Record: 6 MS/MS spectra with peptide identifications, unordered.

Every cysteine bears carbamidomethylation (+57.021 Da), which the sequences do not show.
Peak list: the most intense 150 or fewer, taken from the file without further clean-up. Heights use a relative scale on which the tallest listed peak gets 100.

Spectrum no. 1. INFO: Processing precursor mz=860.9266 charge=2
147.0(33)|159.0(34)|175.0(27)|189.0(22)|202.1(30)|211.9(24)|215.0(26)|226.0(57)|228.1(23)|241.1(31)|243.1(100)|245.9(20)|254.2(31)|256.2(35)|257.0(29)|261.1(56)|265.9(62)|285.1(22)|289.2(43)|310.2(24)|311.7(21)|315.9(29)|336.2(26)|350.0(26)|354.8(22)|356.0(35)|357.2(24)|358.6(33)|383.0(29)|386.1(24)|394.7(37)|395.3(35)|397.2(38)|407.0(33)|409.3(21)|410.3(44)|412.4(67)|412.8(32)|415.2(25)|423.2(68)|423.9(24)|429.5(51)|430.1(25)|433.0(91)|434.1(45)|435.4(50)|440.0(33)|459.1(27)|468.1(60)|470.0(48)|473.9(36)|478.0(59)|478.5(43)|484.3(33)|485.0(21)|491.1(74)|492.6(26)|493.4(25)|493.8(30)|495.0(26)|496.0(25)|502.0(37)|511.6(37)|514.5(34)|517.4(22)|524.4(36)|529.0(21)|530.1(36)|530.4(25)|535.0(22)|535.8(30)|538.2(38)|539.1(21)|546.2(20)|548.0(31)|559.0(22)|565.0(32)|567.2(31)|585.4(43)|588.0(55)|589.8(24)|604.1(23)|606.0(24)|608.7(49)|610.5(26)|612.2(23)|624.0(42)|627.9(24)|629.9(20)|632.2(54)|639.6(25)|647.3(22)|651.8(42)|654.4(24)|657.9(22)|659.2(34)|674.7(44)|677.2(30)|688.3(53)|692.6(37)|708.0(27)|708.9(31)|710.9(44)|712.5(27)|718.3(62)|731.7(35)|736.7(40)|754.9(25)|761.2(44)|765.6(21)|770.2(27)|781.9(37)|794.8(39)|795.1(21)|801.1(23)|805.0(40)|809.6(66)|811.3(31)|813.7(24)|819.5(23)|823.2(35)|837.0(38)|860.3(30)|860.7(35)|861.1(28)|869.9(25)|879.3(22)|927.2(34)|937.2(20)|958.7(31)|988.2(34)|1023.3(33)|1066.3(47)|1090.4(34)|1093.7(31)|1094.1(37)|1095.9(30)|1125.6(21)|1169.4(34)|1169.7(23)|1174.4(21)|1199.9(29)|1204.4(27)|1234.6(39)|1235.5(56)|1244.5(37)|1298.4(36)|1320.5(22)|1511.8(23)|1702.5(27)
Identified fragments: {"433.0": "y3", "423.2": "b4", "585.4": "y9 2+", "1298.4": "y10", "927.2": "y7", "1169.4": "y9", "175.0": "y1", "415.2": "y3-H2O", "310.2": "b3", "546.2": "y4"}
Peptide call: (pyro)-QVVIEELM(ox)AYLEER
Chance of being right: 90%
Mods: cyclisation to pyroglutamate on the N-terminus and oxidation on M8 | Protein match: ATPase involved in DNA repair (Tery_0159, Q11A21) | Residues: 235-248

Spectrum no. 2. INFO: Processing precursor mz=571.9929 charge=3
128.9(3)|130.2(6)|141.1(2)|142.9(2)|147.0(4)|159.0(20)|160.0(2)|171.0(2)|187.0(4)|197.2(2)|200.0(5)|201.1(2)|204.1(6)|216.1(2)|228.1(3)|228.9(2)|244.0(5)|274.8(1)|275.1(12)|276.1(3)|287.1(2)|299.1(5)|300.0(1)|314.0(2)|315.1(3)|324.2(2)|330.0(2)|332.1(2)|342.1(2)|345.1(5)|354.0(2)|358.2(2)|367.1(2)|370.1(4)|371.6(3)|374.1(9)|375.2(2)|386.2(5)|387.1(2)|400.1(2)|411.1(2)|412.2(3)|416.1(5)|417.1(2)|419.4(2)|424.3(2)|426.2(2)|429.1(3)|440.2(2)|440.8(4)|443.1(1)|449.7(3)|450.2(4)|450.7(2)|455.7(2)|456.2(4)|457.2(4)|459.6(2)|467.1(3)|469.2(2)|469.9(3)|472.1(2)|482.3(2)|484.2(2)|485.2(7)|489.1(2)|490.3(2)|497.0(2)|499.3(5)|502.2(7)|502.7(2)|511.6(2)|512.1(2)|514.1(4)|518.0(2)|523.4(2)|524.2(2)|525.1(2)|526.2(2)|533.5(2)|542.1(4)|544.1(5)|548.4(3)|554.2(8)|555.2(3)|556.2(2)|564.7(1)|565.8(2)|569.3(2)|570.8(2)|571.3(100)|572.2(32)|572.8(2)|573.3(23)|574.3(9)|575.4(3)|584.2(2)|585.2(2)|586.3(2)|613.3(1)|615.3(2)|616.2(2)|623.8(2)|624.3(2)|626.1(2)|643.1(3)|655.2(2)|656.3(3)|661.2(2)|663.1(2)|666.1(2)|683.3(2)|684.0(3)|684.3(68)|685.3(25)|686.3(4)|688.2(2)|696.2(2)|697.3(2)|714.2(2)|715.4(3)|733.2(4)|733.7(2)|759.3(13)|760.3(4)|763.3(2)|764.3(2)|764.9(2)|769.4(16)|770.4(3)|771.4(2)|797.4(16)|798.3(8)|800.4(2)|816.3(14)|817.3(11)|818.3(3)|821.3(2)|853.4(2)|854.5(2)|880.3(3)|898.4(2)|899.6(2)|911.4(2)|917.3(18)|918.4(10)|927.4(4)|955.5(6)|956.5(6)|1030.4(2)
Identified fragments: {"684.3": "b6", "685.3": "b6 isotope", "159.0": "immonium W", "917.3": "y9", "769.4": "a7", "797.4": "b7", "816.3": "y8", "759.3": "y7", "275.1": "y3", "918.4": "y9 isotope", "374.1": "y4", "554.2": "b5-NH3", "798.3": "b7 isotope", "485.2": "y5-NH3", "502.2": "y5", "955.5": "b9", "204.1": "y2", "147.0": "y1", "760.3": "y7 isotope", "456.2": "b4", "898.4": "b8", "375.2": "y4 isotope"}
Peptide call: RLSVDIITGWAQVAGK
Chance of being right: 99%
Mods: none | Protein match: Dihydrolipoyl dehydrogenase (Tery_3171, Q10ZM5) | Residues: 109-124

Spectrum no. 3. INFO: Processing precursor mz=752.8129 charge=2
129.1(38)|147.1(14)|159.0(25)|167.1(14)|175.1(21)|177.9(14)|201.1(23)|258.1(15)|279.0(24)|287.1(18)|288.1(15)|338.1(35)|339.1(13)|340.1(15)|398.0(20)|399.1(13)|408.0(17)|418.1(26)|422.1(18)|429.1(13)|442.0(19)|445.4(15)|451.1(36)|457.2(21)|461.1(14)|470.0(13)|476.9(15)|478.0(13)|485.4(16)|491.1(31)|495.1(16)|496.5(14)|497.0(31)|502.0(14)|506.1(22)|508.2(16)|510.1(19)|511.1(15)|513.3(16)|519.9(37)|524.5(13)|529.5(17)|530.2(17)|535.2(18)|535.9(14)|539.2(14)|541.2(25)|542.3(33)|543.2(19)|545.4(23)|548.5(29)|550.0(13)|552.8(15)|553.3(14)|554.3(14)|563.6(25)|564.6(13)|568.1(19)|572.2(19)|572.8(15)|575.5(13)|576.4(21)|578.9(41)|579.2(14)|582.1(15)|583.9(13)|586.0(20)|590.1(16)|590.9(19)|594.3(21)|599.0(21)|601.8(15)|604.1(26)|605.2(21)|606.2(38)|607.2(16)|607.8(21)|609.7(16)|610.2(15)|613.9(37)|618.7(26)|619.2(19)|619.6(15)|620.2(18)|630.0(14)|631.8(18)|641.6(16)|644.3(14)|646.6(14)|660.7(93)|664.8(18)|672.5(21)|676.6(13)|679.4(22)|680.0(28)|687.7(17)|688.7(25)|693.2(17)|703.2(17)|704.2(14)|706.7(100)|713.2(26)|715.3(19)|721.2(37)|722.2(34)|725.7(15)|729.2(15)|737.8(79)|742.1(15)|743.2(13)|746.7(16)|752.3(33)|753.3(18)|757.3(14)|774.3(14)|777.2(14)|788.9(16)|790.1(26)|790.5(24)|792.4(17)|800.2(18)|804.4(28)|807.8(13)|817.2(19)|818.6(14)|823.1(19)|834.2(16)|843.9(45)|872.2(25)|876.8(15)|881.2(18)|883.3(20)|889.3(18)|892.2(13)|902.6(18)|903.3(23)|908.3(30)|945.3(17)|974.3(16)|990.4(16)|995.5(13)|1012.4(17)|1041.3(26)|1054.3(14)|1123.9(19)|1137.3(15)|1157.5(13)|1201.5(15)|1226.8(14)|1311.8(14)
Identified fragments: {"606.2": "y5", "721.2": "y6", "451.1": "b4", "418.1": "y3", "159.0": "immonium W", "175.1": "y1", "607.2": "y5 isotope", "1201.5": "y9", "1054.3": "y8"}
Peptide call: FGVM(ox)M(ox)WDSTQDR
Chance of being right: 90%
Mods: oxidation on M4 and oxidation on M5 | Protein match: Peptidase S16, lon-like (Tery_0478, Q118Z0) | Residues: 50-61

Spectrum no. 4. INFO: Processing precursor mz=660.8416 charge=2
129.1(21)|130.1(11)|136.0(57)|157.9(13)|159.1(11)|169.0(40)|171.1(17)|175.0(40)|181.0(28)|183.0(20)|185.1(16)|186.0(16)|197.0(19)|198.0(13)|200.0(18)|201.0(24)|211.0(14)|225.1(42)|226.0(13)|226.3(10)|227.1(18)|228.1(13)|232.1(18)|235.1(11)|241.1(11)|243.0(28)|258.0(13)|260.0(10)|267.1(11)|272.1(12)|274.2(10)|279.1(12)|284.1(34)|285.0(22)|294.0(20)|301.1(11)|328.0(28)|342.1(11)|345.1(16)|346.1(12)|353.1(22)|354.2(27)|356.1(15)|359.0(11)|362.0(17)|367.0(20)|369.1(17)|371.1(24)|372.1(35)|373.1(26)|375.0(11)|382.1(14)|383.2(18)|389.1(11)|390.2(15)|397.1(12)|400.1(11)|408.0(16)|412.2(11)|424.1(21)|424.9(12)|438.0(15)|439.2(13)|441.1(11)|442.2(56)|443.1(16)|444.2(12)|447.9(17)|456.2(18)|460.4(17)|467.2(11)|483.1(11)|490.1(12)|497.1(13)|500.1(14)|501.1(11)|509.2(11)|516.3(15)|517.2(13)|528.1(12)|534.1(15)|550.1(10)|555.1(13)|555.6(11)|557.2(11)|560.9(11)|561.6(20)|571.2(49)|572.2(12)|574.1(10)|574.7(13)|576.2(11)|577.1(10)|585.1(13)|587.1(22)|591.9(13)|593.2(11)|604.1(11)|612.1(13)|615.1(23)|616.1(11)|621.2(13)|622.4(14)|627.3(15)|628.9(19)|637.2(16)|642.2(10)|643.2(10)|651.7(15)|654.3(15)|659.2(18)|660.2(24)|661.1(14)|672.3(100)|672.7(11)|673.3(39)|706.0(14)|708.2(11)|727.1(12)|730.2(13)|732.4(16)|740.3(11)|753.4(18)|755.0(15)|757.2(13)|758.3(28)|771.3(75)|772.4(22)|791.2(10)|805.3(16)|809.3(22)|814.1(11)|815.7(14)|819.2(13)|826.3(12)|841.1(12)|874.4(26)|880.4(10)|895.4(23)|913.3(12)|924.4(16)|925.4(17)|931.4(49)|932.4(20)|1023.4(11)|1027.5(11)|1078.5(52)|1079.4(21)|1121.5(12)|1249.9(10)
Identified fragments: {"672.3": "y6", "771.3": "y7", "1078.5": "y9", "571.2": "y5", "931.4": "y8", "225.1": "b2-H2O", "175.0": "y1", "372.1": "b3-H2O", "243.0": "b2", "371.1": "y3", "353.1": "y3-H2O", "772.4": "y7 isotope", "1079.4": "y9 isotope", "932.4": "y8 isotope", "753.4": "y7-H2O", "362.0": "a3", "654.3": "y6-H2O", "651.7": "prec-H2O 2+", "390.2": "b3", "157.9": "y1-NH3", "819.2": "b7-H2O", "572.2": "y5 isotope", "467.2": "y4-NH3", "550.1": "b4"}
Peptide call: QNFCVTSLPVR
Chance of being right: 99%
Mods: only the fixed ones | Protein match: Pheophorbide a oxygenase (Tery_3793, Q10Y35) | Residues: 104-114

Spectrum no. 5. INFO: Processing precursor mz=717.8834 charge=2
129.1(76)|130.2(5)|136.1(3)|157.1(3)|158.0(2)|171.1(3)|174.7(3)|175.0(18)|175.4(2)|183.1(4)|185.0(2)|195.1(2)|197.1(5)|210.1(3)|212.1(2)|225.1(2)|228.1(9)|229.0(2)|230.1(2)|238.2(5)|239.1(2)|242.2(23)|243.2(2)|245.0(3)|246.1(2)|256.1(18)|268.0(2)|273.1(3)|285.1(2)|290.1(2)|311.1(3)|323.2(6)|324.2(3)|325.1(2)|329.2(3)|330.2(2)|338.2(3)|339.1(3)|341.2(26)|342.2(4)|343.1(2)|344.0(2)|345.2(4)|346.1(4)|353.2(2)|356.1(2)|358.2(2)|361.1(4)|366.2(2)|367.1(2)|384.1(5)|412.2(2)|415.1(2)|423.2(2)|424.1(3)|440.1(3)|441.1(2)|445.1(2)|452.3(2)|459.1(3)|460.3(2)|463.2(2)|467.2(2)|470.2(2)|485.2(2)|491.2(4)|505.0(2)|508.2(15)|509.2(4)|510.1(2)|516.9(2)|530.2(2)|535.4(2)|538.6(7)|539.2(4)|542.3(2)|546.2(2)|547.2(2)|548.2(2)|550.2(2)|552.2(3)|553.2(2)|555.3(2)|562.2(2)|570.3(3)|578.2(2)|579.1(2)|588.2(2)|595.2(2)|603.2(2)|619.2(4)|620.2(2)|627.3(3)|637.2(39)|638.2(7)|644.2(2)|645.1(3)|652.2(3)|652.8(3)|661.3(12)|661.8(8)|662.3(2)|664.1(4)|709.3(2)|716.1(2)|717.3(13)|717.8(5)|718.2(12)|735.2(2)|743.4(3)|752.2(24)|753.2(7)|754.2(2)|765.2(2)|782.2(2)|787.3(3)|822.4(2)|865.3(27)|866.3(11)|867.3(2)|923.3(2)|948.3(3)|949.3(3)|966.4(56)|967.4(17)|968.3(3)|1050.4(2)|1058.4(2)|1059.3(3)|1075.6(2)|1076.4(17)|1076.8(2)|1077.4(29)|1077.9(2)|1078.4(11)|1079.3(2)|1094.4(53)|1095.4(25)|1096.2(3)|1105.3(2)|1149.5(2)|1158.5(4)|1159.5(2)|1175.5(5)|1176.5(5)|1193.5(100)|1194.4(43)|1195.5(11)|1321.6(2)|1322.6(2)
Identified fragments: {"1193.5": "y10", "966.4": "y8", "1094.4": "y9", "1194.4": "y10 isotope", "637.2": "y5", "1077.4": "y9-NH3", "865.3": "y7", "341.2": "b3", "1095.4": "y9 isotope", "752.2": "y6", "242.2": "b2", "175.0": "y1", "967.4": "y8 isotope", "1076.4": "y9-H2O", "508.2": "y4", "661.3": "y11 2+", "866.3": "y7 isotope", "638.2": "y5 isotope", "753.2": "y6 isotope", "323.2": "b3-H2O", "1176.5": "y10-NH3", "1175.5": "y10-H2O", "491.2": "y4-NH3", "361.1": "y3", "619.2": "y5-H2O", "509.2": "y4 isotope", "948.3": "y8-H2O", "570.3": "b5", "157.1": "y1-H2O", "273.1": "y2-NH3", "552.2": "b5-H2O", "735.2": "y6-NH3", "1321.6": "y11", "542.3": "a5", "225.1": "b2-NH3", "1322.6": "y11 isotope"}
Peptide call: IKVQTLDEFADR
Chance of being right: 99%
Mods: none | Protein match: Fructose-1,6-bisphosphate aldolase (Tery_4099, Q10XB7) | Residues: 332-343

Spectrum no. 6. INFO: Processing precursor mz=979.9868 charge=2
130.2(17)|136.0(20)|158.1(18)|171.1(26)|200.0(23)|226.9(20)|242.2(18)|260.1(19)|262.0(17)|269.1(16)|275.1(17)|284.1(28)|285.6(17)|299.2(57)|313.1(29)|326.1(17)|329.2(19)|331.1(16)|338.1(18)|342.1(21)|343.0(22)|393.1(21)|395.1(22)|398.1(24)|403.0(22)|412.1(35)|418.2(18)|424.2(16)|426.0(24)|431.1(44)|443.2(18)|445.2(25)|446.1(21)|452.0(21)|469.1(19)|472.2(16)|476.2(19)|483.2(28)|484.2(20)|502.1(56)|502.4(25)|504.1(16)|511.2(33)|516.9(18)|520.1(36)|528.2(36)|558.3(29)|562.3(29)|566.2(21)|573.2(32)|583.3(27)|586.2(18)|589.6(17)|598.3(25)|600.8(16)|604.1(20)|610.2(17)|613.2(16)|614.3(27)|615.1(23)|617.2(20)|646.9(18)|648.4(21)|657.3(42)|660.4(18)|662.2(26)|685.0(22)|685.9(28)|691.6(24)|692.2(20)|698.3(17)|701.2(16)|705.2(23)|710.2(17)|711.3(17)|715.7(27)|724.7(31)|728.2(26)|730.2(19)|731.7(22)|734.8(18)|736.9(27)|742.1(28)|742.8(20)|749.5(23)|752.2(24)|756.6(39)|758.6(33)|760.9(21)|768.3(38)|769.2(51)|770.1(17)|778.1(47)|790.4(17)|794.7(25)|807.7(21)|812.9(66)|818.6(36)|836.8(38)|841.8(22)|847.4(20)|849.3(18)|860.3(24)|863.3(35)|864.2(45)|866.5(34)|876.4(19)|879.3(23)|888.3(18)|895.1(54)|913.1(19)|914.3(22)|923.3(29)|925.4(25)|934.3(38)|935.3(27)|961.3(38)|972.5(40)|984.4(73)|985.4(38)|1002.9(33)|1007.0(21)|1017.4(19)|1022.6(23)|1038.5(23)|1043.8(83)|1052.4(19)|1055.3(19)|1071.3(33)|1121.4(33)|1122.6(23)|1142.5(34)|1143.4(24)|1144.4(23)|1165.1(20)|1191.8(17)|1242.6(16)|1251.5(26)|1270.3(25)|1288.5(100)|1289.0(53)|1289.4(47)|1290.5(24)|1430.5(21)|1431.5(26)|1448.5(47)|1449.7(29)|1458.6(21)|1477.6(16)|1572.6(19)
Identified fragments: {"1288.5": "y12", "895.1": "y16 2+", "1448.5": "y13", "934.3": "y8", "768.3": "b7", "412.1": "b4", "863.3": "y7", "511.2": "b5", "724.7": "y13 2+", "1449.7": "y13 isotope", "284.1": "b3", "935.3": "y8 isotope", "1431.5": "y13-NH3", "171.1": "b2", "662.2": "y5", "200.0": "y2-H2O", "395.1": "b4-NH3", "1430.5": "y13-H2O", "476.2": "y4"}
Peptide call: IGIQVCPSGIASNWEEAK
Chance of being right: 99%
Mods: only the fixed ones | Protein match: Carbamoyl phosphate synthase large chain (carB, Q110M4) | Residues: 139-156

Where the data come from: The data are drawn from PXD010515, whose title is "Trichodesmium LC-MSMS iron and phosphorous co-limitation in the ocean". Species sampled: Trichodesmium erythraeum IMS101. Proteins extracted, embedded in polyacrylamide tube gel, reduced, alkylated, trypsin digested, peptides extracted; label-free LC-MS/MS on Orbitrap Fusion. The sample: strain: IMS101. Protein cleavage by trypsin. The data come from Orbitrap Fusion. Fragments were measured at unit resolution, so match them within 0.5 m/z.